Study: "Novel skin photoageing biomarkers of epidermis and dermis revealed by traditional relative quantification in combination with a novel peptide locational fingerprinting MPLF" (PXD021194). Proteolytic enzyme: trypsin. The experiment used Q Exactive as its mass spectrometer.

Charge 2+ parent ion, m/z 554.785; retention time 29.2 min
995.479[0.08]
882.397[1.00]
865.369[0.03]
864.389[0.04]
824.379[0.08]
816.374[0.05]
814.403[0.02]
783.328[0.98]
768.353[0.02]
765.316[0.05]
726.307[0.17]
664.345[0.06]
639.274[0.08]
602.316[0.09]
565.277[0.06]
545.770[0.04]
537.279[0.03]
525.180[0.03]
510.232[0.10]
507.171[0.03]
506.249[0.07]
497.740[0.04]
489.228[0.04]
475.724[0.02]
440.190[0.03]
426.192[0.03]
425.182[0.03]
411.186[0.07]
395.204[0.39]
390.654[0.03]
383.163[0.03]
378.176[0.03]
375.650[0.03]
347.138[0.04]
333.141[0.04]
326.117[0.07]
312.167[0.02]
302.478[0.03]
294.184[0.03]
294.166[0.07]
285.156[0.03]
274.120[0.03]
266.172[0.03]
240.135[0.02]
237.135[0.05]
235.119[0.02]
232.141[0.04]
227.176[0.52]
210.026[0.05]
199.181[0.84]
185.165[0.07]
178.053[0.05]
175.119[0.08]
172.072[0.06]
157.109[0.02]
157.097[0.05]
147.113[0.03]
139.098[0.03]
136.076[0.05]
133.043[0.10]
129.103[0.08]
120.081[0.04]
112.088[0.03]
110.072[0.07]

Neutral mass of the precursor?
1107.555 Da, calculated as (m/z − 1.00728) × 2.

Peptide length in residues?
10 amino acid residues.

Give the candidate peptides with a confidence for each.
  LLVGSEDYGR (0.99)

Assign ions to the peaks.
| m/z | ion |
|---|---|
| 112.088 | imm R-NH3 |
| 129.103 | int. VG-CO |
| 136.076 | imm Y |
| 157.097 | int. VG |
| 157.109 | y1-H2O |
| 175.119 | y1 |
| 199.181 | a2 |
| 227.176 | b2 |
| 232.141 | y2 |
| 378.176 | y3-NH3 |
| 383.163 | y7-H2O²⁺ |
| 395.204 | y3 |
| 510.232 | y4 |
| 639.274 | y5 |
| 726.307 | y6 |
| 765.316 | y7-H2O |
| 783.328 | y7 |
| 864.389 | y8-H2O |
| 865.369 | y8-NH3 |
| 882.397 | y8 |
| 995.479 | y9 |

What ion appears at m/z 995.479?
The ion y9 accounts for m/z 995.479: the last 9 residues (LVGSEDYGR), charge 1+.

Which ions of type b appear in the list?
b2.